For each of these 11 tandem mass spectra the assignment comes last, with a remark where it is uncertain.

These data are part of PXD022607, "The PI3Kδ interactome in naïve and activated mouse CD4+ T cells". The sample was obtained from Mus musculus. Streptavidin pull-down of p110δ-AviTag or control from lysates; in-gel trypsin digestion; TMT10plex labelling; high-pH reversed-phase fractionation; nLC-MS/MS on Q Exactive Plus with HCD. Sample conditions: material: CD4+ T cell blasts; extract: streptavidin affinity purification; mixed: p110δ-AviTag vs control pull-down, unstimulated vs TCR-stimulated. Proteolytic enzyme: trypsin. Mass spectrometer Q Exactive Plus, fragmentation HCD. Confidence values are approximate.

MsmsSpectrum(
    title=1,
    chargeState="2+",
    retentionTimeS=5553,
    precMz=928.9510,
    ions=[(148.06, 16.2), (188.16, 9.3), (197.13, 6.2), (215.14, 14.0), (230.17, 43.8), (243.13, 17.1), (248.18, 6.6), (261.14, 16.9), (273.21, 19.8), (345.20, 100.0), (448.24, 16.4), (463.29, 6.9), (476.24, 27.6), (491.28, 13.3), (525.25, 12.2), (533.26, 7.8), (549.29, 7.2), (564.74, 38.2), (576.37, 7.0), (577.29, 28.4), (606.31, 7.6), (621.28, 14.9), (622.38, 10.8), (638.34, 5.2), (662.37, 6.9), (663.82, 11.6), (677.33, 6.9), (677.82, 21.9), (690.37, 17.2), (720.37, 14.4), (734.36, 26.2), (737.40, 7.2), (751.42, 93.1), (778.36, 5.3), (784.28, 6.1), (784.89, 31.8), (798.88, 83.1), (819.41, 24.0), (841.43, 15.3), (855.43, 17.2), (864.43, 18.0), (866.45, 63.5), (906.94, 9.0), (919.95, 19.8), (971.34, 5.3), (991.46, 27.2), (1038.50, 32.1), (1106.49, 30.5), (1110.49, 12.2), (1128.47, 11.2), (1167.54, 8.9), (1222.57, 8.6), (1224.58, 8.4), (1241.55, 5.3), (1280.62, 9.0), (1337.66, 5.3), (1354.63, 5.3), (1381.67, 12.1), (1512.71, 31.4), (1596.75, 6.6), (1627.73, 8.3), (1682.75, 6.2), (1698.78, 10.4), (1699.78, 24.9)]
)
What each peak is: y1 at 148.06, y2 at 261.14, y4 at 525.25, y5 at 638.34, y6 at 751.42, y7 at 866.45, y9 at 1038.50, y10 at 1167.54, y11 at 1280.62, y12 at 1381.67, y13 at 1512.71, b1 at 345.20, b2 at 476.24, b3 at 577.29, b4 at 690.37, b5 at 819.41, b7 at 991.46, b8 at 1106.49, b12 at 1596.75, y2-H2O at 243.13, a2 at 448.24, a3 at 549.29, a4 at 662.37, p-H2O++ at 919.95, int. TL-H2O at 197.13, int. TL at 215.14, int. LILE[Cation:Na] at 491.28, whole tag at 230.17
Peptide matches:
1. [TMT6plex]-DMTLEGDDLILEIE with a sodium ion in place of a proton (+21.982 Da); the site is not settled	fairly confident, 90%

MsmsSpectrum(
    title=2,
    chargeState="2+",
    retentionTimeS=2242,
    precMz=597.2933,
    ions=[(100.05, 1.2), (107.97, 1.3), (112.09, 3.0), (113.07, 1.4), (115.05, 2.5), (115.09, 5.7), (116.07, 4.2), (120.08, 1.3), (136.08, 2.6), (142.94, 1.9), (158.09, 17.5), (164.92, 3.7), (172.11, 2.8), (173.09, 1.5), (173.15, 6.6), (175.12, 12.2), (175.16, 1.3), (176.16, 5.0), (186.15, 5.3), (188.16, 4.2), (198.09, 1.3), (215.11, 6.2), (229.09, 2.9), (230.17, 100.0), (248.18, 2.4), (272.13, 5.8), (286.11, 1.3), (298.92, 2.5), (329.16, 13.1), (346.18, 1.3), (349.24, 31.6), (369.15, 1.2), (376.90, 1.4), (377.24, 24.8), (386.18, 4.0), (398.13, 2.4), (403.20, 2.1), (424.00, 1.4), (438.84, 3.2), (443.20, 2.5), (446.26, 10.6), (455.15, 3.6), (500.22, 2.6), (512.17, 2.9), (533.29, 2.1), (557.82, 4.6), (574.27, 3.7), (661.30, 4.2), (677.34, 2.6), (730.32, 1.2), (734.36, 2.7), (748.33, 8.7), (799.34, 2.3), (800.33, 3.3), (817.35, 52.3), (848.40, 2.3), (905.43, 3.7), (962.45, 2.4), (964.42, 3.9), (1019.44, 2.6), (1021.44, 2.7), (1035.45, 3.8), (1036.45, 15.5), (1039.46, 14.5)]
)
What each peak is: y1 at 175.12, y4 at 346.18, y5 at 403.20, y8 at 574.27, y9 at 661.30, y10 at 748.33, y11 at 817.35, b1 at 377.24, b2 at 446.26, b3 at 533.29, b5 at 677.34, b6 at 734.36, b8 at 848.40, b9 at 905.43, b10 at 962.45, y1-NH3 at 158.09, y2-NH3 at 215.11, y3-NH3 at 272.13, y4-NH3 at 329.16, y5-NH3 at 386.18, y6-NH3 at 443.20, y7-NH3 at 500.22, y10-H2O at 730.32, y11-H2O at 799.34, y11-NH3 at 800.33, a1 at 349.24, int. GG at 115.05, int. GGGG at 229.09, Imm-R-NH3 at 112.09, Imm-F at 120.08, whole tag at 230.17
Peptide matches:
1. [TMT6plex]-FS[Dehydrated]SSGGGGGGGR	fairly confident, 90%
Theoretical neutral mass: 1192.5788 Da
Intensity explained: 74%
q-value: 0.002
Protein match: Keratin, type I cytoskeletal 9 (KRT9, P35527)

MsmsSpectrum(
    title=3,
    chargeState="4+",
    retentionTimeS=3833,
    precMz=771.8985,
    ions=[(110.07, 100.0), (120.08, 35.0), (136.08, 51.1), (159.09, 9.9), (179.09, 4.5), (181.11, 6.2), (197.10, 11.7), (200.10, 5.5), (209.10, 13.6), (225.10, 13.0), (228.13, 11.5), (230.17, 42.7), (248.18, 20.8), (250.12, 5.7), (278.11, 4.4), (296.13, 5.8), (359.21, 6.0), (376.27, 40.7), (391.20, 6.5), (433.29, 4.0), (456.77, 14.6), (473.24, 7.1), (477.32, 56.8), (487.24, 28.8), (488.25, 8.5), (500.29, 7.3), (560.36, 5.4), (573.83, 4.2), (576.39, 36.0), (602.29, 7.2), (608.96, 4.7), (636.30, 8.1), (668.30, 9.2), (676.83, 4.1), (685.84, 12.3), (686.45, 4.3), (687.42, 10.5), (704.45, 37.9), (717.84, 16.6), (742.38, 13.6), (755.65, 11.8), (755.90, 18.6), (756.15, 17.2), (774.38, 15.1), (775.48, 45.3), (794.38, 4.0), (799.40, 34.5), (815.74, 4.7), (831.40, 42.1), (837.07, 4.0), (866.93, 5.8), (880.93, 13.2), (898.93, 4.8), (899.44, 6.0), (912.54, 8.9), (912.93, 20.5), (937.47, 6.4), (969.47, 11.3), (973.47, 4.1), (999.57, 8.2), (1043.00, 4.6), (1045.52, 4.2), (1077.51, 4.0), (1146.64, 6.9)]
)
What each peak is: y1 at 376.27, y2 at 477.32, y3 at 576.39, y4 at 704.45, y5 at 775.48, y6 at 912.54, y6++ at 456.77, y7 at 999.57, y7++ at 500.29, y8 at 1146.64, y8++ at 573.83, b1 at 359.21, b2 at 488.25, b3 at 602.29, b19+++ at 837.07, y4-NH3 at 687.42, p-CH4SO++++ at 755.90, int. HA-CO at 181.11, int. SH-CO at 197.10, int. AQ at 200.10, int. HA at 209.10, int. SH at 225.10, int. LN at 228.13, int. NY-CO at 250.12, int. NY at 278.11, int. SHA at 296.13, int. LNY at 391.20, Imm-H at 110.07, Imm-F at 120.08, Imm-Y at 136.08, whole tag at 230.17, p-CH4SO++++ 13C at 756.15
Peptide matches:
1. [TMT6plex]-EENK[Acetyl]SDM[Oxidation]NTVLNYIFSHAQVTK[TMT6plex]	leaning, 80%
2. something else	doubtful, 20%

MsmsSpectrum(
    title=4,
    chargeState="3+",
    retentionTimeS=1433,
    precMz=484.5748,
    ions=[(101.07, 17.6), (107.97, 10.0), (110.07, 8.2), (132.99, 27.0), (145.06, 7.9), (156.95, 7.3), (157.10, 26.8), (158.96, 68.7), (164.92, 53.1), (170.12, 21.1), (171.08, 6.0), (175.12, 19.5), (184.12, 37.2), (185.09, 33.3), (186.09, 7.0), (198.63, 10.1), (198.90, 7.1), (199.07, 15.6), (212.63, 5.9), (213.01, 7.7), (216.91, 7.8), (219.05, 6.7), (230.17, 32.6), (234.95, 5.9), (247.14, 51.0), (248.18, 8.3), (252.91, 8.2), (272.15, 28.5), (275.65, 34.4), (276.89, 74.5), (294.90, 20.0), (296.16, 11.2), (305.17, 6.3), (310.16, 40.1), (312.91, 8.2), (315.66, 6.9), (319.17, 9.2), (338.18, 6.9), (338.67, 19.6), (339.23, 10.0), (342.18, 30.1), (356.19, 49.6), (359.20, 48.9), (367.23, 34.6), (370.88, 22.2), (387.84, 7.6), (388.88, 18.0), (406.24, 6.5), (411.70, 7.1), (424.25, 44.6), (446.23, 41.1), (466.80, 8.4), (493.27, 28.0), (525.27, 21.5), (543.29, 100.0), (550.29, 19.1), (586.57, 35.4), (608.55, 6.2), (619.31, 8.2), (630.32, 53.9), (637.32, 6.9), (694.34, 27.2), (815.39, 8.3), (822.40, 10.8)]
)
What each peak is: y1 at 175.12, y3 at 359.20, y4 at 446.23, y5 at 543.29, y5++ at 272.15, y6 at 630.32, y6++ at 315.66, y8 at 815.39, b1 at 367.23, b1++ at 184.12, b2 at 424.25, b2++ at 212.63, b3 at 493.27, b3++ at 247.14, b4 at 550.29, b4++ at 275.65, b5 at 637.32, b5++ at 319.17, b6 at 694.34, b7 at 822.40, b7++ at 411.70, y3-NH3 at 342.18, y5-H2O at 525.27, b2-H2O at 406.24, b5-H2O at 619.31, b5-H2O++ at 310.16, b6-H2O++ at 338.67, a1 at 339.23, int. GS at 145.06, int. SP-CO at 157.10, int. SP at 185.09, int. GQ at 186.09, Imm-Q at 101.07, Imm-H at 110.07, whole tag at 230.17
Peptide matches:
1. [TMT6plex]-HGS[Dehydrated]GSGQSPSPSR	fairly confident, 85%
2. [TMT6plex]-HGSGS[Dehydrated]GQSPSPSR	doubtful, 5%
Theoretical neutral mass: 1450.7116 Da
Intensity explained: 62%
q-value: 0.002
Protein match: Hornerin (HRNR, Q86YZ3)

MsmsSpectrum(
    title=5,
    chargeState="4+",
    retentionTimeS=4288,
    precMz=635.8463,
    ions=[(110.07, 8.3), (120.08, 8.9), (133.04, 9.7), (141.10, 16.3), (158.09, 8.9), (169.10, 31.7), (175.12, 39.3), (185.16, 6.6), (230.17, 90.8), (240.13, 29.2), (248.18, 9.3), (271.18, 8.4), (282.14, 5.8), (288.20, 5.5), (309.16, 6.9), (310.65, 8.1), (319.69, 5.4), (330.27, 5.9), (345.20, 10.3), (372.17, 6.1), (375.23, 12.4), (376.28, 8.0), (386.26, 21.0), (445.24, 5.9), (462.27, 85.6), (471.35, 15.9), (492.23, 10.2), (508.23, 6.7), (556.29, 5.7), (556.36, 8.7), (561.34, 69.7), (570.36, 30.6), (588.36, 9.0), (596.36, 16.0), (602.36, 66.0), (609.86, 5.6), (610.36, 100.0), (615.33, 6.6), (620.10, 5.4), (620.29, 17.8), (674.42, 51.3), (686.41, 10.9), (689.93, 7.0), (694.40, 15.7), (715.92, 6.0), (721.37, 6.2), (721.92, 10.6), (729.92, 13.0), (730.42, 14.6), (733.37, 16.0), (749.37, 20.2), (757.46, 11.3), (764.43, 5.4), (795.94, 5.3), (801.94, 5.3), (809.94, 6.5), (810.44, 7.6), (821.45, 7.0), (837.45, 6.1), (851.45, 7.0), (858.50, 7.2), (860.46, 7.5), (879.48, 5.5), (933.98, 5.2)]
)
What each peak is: y1 at 175.12, y2 at 288.20, y3 at 375.23, y4 at 462.27, y5 at 561.34, y6 at 674.42, y7 at 837.45, b1 at 345.20, b2 at 492.23, b4 at 620.29, b5 at 733.37, b7++ at 602.36, b9++ at 686.41, b10++ at 721.92, b11++ at 801.94, b13++ at 933.98, y1-NH3 at 158.09, y2-NH3 at 271.18, y4-NH3 at 445.24, b4-CH4SO at 556.29, int. PA-CO at 141.10, int. PA at 169.10, int. PAA at 240.13, int. LK[TMT6plex] at 471.35, Imm-C(cam) at 133.04, whole tag at 230.17
Peptide matches:
1. [TMT6plex]-DM[Oxidation]AGLLK[TMT6plex]PAAC[Carbamidomethyl]TM[Dioxidation]LVSSLR	fairly confident, 90%
Theoretical neutral mass: 2539.3578 Da
Intensity explained: 59%
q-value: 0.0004

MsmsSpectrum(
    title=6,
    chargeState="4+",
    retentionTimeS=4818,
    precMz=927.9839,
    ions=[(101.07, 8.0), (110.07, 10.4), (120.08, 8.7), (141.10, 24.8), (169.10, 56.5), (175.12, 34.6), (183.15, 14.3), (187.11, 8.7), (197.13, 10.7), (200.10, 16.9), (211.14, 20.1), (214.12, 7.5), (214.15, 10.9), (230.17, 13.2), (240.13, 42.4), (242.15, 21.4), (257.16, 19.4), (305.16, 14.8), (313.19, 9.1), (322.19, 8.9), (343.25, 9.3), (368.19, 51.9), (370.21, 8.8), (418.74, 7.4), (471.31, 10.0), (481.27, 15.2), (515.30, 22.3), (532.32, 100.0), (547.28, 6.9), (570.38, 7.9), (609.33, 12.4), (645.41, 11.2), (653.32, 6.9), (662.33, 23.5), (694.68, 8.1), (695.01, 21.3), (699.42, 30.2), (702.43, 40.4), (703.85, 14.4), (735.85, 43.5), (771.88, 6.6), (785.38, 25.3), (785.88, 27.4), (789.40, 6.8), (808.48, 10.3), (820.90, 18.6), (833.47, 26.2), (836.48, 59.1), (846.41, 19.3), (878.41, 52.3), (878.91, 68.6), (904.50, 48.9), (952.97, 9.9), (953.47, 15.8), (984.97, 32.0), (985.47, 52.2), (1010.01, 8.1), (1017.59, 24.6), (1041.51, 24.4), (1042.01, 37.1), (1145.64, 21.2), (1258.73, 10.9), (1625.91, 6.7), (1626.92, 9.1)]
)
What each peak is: y1 at 175.12, y2 at 322.19, y4 at 532.32, y5 at 645.41, y6 at 702.43, y7 at 833.47, y8 at 904.50, y9 at 1017.59, y10 at 1145.64, y11 at 1258.73, y15 at 1625.91, b1 at 343.25, b2 at 471.31, b3 at 570.38, b4 at 699.42, b5 at 836.48, b5++ at 418.74, b7++ at 547.28, b9++ at 662.33, b10++ at 735.85, b11++ at 785.38, b12++ at 820.90, b13++ at 878.41, b15++ at 984.97, b16++ at 1041.51, y2-NH3 at 305.16, y4-NH3 at 515.30, b9-H2O++ at 653.32, a5 at 808.48, int. PA-CO at 141.10, int. PA at 169.10, int. LP-CO at 183.15, int. AQ at 200.10, int. LP at 211.14, int. VN at 214.12, int. QL-CO at 214.15, int. PAA at 240.13, int. QL at 242.15, int. AQL at 313.19, int. PAAQ at 368.19, int. QLQ at 370.21, int. PAAQL at 481.27, int. PAAQLQ at 609.33, Imm-Q at 101.07, Imm-H at 110.07, Imm-F at 120.08, whole tag at 230.17, b11++ 13C at 785.88, b13++ 13C at 878.91, b15++ 13C at 985.47, b16++ 13C at 1042.01, y15 13C at 1626.92
Peptide matches:
1. [TMT6plex]-LQVEHPC[Carbamidomethyl]TEM[Oxidation]VADVNLPAAQLQIAMGIPLFR at M+2	fairly confident, 85%
2. [TMT6plex]-LQVEHPC[Carbamidomethyl]TEM[Oxidation]VADVN[Deamidated]LPAAQLQIAMGIPLFR at M+1	doubtful, 10%
Theoretical neutral mass: 3705.9248 Da
Intensity explained: 90%
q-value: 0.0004
Protein match: Acetyl-CoA carboxylase 1 (Acaca, Q5SWU9)

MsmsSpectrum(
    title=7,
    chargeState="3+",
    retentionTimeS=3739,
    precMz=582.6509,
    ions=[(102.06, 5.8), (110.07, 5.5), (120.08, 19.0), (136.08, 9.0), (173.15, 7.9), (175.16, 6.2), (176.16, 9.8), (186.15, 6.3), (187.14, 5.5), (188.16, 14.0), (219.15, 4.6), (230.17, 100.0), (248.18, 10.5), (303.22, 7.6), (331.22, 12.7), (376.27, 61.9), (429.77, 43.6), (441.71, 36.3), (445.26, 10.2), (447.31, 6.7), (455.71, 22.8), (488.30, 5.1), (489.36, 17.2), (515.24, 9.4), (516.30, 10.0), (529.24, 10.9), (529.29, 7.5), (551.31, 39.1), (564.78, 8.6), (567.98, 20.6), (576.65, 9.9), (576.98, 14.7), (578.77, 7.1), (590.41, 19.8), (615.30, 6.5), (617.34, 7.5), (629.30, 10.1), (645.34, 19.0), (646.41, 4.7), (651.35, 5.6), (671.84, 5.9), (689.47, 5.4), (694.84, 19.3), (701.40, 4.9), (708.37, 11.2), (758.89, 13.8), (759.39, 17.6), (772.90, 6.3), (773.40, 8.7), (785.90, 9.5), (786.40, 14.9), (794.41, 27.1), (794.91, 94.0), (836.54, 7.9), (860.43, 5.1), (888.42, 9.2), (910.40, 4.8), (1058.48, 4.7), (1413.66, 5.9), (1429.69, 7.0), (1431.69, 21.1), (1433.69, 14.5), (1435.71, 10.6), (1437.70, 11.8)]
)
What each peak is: y1 at 376.27, y2 at 489.36, y3 at 590.41, y4 at 689.47, y5 at 836.54, y7++ at 551.31, y9++ at 651.35, y10++ at 708.37, b1 at 331.22, b2 at 445.26, b3 at 516.30, b4 at 645.34, b6 at 910.40, a1 at 303.22, a3 at 488.30, a4 at 617.34, p-H2O+++ at 576.65, p-NH3+++ at 576.98, Imm-E at 102.06, Imm-F at 120.08, whole tag at 230.17
Peptide matches:
1. [TMT6plex]-TNAENEFVTIK[TMT6plex] with a sodium ion in place of a proton (+21.982 Da); the site is not settled	fairly confident, 90%

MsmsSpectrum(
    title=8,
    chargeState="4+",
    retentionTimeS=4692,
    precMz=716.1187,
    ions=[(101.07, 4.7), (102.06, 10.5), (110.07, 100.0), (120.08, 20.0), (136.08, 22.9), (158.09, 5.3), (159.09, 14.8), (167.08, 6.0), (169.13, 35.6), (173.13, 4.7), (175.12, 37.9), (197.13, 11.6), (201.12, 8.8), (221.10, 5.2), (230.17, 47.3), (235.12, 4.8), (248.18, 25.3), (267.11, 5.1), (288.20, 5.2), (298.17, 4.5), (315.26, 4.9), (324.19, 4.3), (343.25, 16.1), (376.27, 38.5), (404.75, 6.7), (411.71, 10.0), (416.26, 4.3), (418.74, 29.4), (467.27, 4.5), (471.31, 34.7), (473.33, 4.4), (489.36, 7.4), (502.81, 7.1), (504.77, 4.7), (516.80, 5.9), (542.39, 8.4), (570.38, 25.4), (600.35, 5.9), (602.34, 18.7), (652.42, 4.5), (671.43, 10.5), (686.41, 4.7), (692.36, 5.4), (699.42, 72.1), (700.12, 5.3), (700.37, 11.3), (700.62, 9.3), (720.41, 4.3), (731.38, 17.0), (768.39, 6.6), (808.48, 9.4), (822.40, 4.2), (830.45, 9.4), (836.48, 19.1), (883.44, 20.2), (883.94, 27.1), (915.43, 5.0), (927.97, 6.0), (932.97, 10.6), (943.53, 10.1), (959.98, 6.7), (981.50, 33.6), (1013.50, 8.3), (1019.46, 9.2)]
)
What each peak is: y1 at 175.12, y2 at 288.20, y3 at 416.26, y4 at 602.34, y5 at 731.38, y6 at 830.45, y7 at 943.53, y15++ at 915.43, y17++ at 1013.50, b1 at 343.25, b2 at 471.31, b3 at 570.38, b4 at 699.42, b5 at 836.48, b5++ at 418.74, b6++ at 467.27, b7++ at 516.80, b15++ at 959.98, y1-NH3 at 158.09, y15-CH4SO++ at 883.44, y17-CH4SO++ at 981.50, a1 at 315.26, a3 at 542.39, a4 at 671.43, a5 at 808.48, p-CH4SO++++ at 700.12, int. PV-CO at 169.13, int. VT-CO at 173.13, int. PV at 197.13, int. VT at 201.12, int. HP at 235.12, int. EH at 267.11, int. PVT at 298.17, Imm-Q at 101.07, Imm-E at 102.06, Imm-H at 110.07, Imm-W at 159.09, whole tag at 230.17, p-CH4SO++++ 13C at 700.37, p-CH4SO++++ 13C2 at 700.62, y15-CH4SO++ 13C at 883.94
Peptide matches:
1. [TMT6plex]-LQVEHPVTEM[Oxidation]ITGTDLVEWQLR with a sodium ion in place of a proton (+21.982 Da) (unlocalised)	fairly confident, 90%
Protein match: Methylcrotonoyl-CoA carboxylase subunit alpha, mitochondrial (Mccc1, Q99MR8)

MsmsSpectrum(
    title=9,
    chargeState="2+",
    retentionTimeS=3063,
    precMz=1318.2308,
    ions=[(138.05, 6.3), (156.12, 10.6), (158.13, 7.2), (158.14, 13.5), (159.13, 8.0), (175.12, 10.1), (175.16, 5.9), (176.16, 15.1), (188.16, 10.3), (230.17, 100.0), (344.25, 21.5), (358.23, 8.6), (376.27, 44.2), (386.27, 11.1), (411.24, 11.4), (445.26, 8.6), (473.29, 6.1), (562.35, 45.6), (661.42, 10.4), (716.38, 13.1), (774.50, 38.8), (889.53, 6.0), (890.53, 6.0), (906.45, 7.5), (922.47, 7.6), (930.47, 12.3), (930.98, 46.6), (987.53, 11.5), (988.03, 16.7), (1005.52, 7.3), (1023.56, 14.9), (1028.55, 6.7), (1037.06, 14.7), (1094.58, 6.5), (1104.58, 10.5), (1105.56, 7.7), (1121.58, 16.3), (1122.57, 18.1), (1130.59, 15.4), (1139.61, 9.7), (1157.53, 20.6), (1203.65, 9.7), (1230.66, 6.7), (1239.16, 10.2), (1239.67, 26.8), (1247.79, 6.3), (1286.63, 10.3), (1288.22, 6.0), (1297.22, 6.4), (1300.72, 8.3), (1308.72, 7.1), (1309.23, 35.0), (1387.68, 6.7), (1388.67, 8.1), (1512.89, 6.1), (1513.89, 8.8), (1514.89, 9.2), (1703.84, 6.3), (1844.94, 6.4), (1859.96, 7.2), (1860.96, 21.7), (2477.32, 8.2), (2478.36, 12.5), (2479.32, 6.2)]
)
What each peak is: y1 at 376.27, y2 at 562.35, y3 at 661.42, y4 at 774.50, y5 at 889.53, y8 at 1512.89, b1 at 386.27, b5 at 716.38, b8 at 1121.58, b10 at 1387.68, b12 at 1859.96, b12++ at 930.47, p-NH3++ at 1308.72, whole tag at 230.17, y5 13C at 890.53, b12++ 13C at 930.98, b8 13C at 1122.57, p-NH3++ 13C at 1309.23, b10 13C at 1388.67, y8 13C at 1513.89, y8 13C2 at 1514.89, b12 13C at 1860.96
Peptide matches:
1. [TMT6plex]-RGSGELYEHEK[TMT6plex]DLVWK[TMT6plex] at M+2	confident, 99%
Theoretical neutral mass: 2632.4582 Da
Intensity explained: 53%
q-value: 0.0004

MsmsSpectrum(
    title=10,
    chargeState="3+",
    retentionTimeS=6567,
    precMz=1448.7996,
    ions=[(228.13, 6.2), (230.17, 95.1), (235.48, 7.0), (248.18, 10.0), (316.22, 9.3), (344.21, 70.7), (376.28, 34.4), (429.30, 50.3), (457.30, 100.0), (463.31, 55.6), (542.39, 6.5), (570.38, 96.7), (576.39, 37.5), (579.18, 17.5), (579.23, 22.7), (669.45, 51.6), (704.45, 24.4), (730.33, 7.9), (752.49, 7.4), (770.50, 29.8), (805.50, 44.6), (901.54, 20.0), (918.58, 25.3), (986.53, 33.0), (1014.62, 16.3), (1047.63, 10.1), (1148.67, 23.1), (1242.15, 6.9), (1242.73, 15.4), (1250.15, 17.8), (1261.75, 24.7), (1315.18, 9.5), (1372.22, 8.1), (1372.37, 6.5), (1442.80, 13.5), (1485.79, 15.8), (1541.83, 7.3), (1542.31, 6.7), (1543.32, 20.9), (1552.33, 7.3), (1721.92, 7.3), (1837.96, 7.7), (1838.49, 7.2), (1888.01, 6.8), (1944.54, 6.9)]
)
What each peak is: y1 at 376.28, y2 at 463.31, y3 at 576.39, y4 at 704.45, y5 at 805.50, y6 at 918.58, y7 at 1047.63, y8 at 1148.67, y9 at 1261.75, y28++ at 1721.92, y30++ at 1837.96, b1 at 344.21, b2 at 457.30, b3 at 570.38, b4 at 669.45, b5 at 770.50, b6 at 901.54, b7 at 1014.62, b9 at 1242.73, b15++ at 986.53, b20++ at 1250.15, b25++ at 1541.83, b5-H2O at 752.49, a1 at 316.22, a2 at 429.30, a3 at 542.39, p-NH3+++ at 1442.80, whole tag at 230.17
Peptide matches:
1. [TMT6plex]-NLLVTMLIDQLC[Carbamidomethyl]GRDPTLTDELLN[Deamidated]ILTELTQLSK[TMT6plex] at M+1	tentative, 50%
2. [TMT6plex]-NLLVTMLIDQLC[Carbamidomethyl]GRDPTLTDELLNILTELTQLSK[TMT6plex] at M+2	tentative, 40%
Protein match: Acetyl-CoA carboxylase 1 (Acaca, Q5SWU9)

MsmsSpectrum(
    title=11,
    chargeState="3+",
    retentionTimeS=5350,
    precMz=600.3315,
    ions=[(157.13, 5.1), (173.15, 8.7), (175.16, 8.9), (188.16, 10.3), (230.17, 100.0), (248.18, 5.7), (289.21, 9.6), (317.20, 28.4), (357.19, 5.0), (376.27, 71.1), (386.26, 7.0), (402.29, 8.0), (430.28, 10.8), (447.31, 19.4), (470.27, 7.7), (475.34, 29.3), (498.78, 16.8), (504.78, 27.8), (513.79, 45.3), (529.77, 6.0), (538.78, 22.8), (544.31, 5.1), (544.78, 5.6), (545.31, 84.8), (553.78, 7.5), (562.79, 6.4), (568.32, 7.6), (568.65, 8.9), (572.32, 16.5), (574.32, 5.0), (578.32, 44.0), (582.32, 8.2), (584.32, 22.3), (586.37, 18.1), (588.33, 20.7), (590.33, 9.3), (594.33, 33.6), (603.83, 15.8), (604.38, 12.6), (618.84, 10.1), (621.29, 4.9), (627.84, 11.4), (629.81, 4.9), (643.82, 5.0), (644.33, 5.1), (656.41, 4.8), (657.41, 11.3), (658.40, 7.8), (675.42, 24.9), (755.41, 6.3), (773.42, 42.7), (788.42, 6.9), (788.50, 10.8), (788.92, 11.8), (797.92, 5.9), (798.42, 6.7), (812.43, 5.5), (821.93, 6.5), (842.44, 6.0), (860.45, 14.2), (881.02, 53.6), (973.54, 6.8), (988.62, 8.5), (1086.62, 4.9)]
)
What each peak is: y1 at 376.27, y2 at 475.34, y4++ at 357.19, y6++ at 470.27, y7++ at 513.79, y9++ at 627.84, b1 at 317.20, b2 at 430.28, b3 at 545.31, b4 at 658.40, b5 at 773.42, b6 at 860.45, b7 at 973.54, b8 at 1086.62, y7-H2O++ at 504.78, y8-NH3++ at 562.79, y9-H2O++ at 618.84, b5-H2O at 755.41, b6-H2O at 842.44, a1 at 289.21, a2 at 402.29, p-H2O+++ at 594.33, whole tag at 230.17
Peptide matches:
1. [TMT6plex]-SLDLDSIIAEVK[TMT6plex] plus a calcium ion in place of two protons (+37.947 Da), site not determined	fairly confident, 90%